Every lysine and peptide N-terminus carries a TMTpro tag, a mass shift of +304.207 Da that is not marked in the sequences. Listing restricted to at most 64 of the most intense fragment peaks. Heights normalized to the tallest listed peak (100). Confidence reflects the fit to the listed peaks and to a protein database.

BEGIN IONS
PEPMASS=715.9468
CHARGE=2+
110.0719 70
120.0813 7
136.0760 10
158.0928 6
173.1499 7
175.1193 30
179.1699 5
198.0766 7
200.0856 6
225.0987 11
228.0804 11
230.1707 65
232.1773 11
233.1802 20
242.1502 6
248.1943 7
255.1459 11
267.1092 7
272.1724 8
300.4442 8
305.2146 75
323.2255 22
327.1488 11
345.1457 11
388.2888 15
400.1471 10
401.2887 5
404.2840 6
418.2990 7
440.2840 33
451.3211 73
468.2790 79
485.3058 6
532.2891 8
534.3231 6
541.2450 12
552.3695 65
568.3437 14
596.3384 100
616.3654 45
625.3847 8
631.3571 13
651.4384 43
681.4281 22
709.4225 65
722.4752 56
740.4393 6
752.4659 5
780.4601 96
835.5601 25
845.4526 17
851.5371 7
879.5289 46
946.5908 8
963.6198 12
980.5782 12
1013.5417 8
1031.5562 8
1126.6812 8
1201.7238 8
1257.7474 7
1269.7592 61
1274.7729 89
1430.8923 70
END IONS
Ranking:
1. YQIAVTK (high, 90%)
2. YQLAVTK (very low, 10%)
PTMs: only the fixed ones | Formula: C54[13C]14H113N11[15N]4O17 | Theoretical neutral mass: 1429.8790 Da | Intensity explained: 57% | Backbone bonds with an ion: 6 of 6 | Residues whose order the peaks leave open: none
Peak assignments (best match):
ion	m/z
y1	451.3211
y2	552.3695
y3	651.4384
y4	722.4752
y5	835.5601
y6	963.6198
b1	468.2790
b2	596.3384
b3	709.4225
b4	780.4601
b5	879.5289
b6	980.5782
y6-NH3	946.5908
a1	440.2840
a2	568.3437
a3	681.4281
a4	752.4659
a5	851.5371
prec	1430.8923
internal QI	242.1502
Y immonium	136.0760
intact tag	305.2146

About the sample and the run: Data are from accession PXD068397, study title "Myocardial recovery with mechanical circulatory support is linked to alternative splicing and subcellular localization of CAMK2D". The sample was obtained from Homo sapiens. Proteolysis was carried out with trypsin. Mass spectrometer used: Q Exactive HF-X. Charge deconvolution was applied to those fragments whose charge was readable.